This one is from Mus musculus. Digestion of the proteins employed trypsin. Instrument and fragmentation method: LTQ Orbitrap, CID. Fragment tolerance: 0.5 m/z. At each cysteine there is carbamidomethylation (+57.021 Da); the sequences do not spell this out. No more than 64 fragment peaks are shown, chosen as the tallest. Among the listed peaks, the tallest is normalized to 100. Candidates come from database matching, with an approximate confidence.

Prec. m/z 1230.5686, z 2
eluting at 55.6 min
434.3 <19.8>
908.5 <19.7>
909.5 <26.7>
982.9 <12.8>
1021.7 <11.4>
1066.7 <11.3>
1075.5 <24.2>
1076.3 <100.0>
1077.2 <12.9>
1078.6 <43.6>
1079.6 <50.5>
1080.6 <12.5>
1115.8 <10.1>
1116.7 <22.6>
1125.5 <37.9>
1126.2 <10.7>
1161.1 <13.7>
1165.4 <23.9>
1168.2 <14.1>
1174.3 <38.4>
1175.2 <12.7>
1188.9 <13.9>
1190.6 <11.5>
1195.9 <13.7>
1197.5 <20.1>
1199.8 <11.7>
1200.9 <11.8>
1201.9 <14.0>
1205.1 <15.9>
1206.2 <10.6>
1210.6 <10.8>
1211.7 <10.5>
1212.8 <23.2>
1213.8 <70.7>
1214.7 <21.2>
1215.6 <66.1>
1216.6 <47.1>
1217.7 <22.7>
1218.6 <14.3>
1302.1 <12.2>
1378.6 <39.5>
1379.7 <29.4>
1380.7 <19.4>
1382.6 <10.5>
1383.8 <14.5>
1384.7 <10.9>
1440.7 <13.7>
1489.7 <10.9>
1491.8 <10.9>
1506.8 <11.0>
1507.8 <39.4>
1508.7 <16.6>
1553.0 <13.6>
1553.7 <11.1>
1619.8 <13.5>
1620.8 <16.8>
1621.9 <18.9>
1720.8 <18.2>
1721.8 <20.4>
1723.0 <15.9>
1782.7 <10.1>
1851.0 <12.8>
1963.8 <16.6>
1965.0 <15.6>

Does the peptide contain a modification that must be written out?
Negative.

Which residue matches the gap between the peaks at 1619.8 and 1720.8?
Subtraction gives 101.0, which matches the residue mass of threonine (T) (101.0).

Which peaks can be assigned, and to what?
y3 at 434.3 | y7 at 908.5 | y9 at 1078.6 | y10 at 1215.6 | y11 at 1378.6 | y12 at 1506.8 | y13 at 1619.8 | y14 at 1720.8 | y16 at 1963.8 | y17^2 at 1075.5 | y18^2 at 1125.5 | b11 at 1382.6 | b13 at 1553.0 | b18^2 at 1079.6 | y12-NH3 at 1489.7 | y17-H2O^2 at 1066.7 | y10 iso1 at 1216.6 | y11 iso1 at 1379.7 | y13 iso1 at 1620.8 | y14 iso1 at 1721.8 | y16 iso1 at 1965.0

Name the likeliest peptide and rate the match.
NPVWNETLQYHGITEEDMQR [99%]

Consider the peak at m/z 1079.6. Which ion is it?
At m/z 1079.6: b18^2, corresponding to the first 18 residues (NPVWNETLQYHGITEEDM), charge 2+.

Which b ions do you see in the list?
b11, b13 and b18.

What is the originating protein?
Rabphilin-3A (Rph3a, P47708), residues 443 to 462.